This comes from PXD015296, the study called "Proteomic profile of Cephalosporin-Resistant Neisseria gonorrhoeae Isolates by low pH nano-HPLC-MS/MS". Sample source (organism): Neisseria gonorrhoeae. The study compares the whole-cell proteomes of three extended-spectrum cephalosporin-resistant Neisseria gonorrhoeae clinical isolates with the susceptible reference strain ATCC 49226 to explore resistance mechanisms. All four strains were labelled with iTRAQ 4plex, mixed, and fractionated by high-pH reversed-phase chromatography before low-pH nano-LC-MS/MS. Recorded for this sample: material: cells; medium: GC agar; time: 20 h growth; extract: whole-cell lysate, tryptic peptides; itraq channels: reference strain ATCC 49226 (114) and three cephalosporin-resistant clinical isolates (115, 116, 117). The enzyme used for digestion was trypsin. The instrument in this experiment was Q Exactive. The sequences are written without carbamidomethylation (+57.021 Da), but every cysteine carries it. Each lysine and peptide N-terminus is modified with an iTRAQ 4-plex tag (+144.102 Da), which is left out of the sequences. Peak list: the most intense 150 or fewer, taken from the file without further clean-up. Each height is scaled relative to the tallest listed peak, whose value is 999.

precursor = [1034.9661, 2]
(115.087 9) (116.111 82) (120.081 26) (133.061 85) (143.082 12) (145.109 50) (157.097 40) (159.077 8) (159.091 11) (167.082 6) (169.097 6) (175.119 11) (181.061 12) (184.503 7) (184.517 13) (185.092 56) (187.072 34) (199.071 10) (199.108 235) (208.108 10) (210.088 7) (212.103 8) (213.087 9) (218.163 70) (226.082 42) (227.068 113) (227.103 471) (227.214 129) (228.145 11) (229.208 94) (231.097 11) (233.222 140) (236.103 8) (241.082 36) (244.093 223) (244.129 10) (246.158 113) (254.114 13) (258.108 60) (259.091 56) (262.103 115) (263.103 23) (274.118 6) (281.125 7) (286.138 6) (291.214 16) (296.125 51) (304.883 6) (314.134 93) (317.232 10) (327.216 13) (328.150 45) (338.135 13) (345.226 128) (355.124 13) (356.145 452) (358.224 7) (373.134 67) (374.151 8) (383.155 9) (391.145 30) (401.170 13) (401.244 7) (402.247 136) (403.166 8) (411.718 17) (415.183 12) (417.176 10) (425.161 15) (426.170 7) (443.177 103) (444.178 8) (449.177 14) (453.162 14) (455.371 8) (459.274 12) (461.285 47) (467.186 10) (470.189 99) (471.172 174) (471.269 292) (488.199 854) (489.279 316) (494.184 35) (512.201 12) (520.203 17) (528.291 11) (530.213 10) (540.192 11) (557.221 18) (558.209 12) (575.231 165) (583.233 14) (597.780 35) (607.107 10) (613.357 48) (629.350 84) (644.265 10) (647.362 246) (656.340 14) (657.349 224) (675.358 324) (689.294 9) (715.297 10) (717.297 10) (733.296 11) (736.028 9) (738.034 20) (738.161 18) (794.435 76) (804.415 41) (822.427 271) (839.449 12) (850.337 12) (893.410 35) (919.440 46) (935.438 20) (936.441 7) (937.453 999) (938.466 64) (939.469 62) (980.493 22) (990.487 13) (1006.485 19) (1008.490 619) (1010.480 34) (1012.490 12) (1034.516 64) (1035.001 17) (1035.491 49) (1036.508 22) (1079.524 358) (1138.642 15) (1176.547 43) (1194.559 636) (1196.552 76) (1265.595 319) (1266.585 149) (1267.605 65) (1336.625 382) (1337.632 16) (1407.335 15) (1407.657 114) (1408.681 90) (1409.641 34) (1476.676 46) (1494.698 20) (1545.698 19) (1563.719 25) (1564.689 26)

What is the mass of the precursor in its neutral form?
Using (m/z − 1.00728) × 2, the mass is 2067.918 Da.

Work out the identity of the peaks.
  133.061 y1 +N
  262.103 y2 +E
  391.145 y3 +E
  488.199 y4 +P
  575.231 y5 +S
  733.296 y7 +AS
  246.158 b1 +T
  345.226 b2 +V
  402.247 b3 +G
  489.279 b4 +S
  675.358 b5 +W
  822.427 b6 +F
  937.453 b7 +D
  1008.490 b8 +A
  1079.524 b9 +A
  1194.559 b10 +D
  1265.595 b11 +A
  1336.625 b12 +A
  1407.657 b13 +A
  1494.698 b14 +S
  244.093 y2-H2O
  373.134 y3-H2O
  470.189 y4-H2O
  471.172 y4-NH3
  557.221 y5-H2O
  558.209 y5-NH3
  327.216 b2-H2O
  471.269 b4-H2O
  657.349 b5-H2O
  804.415 b6-H2O
  919.440 b7-H2O
  990.487 b8-H2O
  1176.547 b10-H2O
  1476.676 b14-H2O
  1563.719 b15-H2O
  218.163 a1
  317.232 a2
  461.285 a4
  647.362 a5
  794.435 a6
  980.493 a8
  115.087 internal-AA-CO
  143.082 internal-AA
  157.097 internal-VG
  159.077 internal-AS
  167.082 internal-SP-H2O
  185.092 internal-SP
  187.072 internal-DA
  199.108 internal-PE-CO
  227.103 internal-PE
  231.097 internal-EE-CO
  241.082 internal-EE-H2O
  244.129 internal-VGS
  258.108 internal-DAA
  259.091 internal-EE
  263.103 internal-FD
  274.118 internal-SW
  296.125 internal-SPE-H2O
  314.134 internal-SPE
  338.135 internal-PEE-H2O
  356.145 internal-PEE
  401.170 internal-SSPE
  443.177 internal-SPEE
  120.081 imm F
  159.091 imm W
  145.109 whole tag
  116.111 tag reporter
  444.178 internal-SPEE isotope
  1337.632 b12 isotope

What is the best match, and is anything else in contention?
TVGSWFDAADAAASSPEEN (confidence 99%)

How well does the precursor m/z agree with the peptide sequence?
The calculated m/z equals 1034.9644; accordingly, the error equals +1.6 ppm.